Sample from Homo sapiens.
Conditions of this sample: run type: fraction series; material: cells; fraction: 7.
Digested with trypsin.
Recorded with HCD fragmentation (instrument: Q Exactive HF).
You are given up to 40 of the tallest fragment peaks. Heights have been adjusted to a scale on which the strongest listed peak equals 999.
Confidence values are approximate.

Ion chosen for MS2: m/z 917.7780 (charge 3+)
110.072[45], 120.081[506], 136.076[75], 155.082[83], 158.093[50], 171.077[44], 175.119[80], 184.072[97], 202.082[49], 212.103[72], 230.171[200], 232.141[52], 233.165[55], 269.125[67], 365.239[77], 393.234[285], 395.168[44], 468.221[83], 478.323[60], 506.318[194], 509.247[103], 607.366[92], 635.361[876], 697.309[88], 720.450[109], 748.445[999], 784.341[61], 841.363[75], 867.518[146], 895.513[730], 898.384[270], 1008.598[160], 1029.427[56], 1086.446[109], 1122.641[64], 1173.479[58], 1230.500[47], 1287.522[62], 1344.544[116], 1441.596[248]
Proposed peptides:
#1 [TMT6plex]-YIELFLNSTPGGGSGMGGSGMGGYGR, high, 99%
Elemental formula: C116[13C]4H184N31[15N]O38S2
Calculated mass: 2750.2995 Da
Error: +4.6 ppm
Bonds covered: 21 of 25
Source protein: Heterogeneous nuclear ribonucleoprotein H3 (HNRNPH3, P31942)
Protein positions: 262-287
Organism: Homo sapiens
Residues the ladder does not order: S8-T9, G20-M21, G22-Y24
Annotated peaks:
110.072[45] unassigned, 120.081[506] immonium F, 136.076[75] immonium Y, 155.082[83] internal PG, 158.093[50] y1-NH3, 171.077[44] unassigned, 175.119[80] y1, 184.072[97] internal NS-H2O, 202.082[49] internal NS, 212.103[72] internal PGG, 230.171[200] cleaved tag, 232.141[52] y2, 233.165[55] unassigned, 269.125[67] internal PGGG, 365.239[77] a1, 393.234[285] b1, 395.168[44] unassigned, 468.221[83] unassigned, 478.323[60] a2, 506.318[194] b2, 509.247[103] y5, 607.366[92] a3, 635.361[876] b3, 697.309[88] y7, 720.450[109] a4, 748.445[999] b4, 784.341[61] y8, 841.363[75] y9, 867.518[146] a5, 895.513[730] b5, 898.384[270] y10, 1008.598[160] b6, 1029.427[56] y11, 1086.446[109] y12, 1122.641[64] b7, 1173.479[58] y13, 1230.500[47] y14, 1287.522[62] y15, 1344.544[116] y16, 1441.596[248] y17